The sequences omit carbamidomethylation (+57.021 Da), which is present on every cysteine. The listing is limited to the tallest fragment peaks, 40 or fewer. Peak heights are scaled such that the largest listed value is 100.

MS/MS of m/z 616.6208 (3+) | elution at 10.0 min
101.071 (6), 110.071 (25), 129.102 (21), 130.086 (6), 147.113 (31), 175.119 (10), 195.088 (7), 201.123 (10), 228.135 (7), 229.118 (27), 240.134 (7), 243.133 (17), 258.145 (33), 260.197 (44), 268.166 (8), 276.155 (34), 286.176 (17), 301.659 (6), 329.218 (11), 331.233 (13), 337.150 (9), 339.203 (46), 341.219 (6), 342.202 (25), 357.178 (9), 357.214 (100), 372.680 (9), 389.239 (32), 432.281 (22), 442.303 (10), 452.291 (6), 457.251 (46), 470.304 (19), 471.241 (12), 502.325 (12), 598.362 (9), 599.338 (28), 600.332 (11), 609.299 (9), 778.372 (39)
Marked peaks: nothing assigned
Peptide matches: unidentified

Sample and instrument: Sample: Homo sapiens. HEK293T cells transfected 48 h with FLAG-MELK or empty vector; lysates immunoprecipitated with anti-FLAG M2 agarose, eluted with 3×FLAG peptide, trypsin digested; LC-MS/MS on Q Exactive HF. Sample details: strain: HEK293T; material: cell lysate; extract: anti-FLAG immunoprecipitate, 3×FLAG peptide eluate; time: 48 h after transfection. Cleavage enzyme: trypsin. The spectra come from Q Exactive HF, and fragmentation was by HCD.